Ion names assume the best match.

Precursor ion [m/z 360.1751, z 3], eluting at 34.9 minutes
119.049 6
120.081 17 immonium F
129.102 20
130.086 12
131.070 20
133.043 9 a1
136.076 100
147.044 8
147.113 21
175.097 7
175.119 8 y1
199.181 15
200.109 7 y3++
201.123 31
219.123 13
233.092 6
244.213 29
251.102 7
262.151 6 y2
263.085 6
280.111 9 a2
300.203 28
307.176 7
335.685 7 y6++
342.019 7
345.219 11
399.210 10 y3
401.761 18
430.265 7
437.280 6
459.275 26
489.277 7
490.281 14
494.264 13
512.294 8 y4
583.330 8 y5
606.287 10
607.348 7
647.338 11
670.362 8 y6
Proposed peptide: C(cam)FTSALHSR (prob. 99%)
Mods: carbamidomethylation on C1; Molecular formula: C45H71N15O14S; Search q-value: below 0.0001; Measured neutral mass: 1077.503 Da

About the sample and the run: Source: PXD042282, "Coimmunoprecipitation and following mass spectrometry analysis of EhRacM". Taxon: Entamoeba histolytica HM-1:IMSS. The sample was digested using trypsin. The peptides were measured on Orbitrap Fusion Lumos.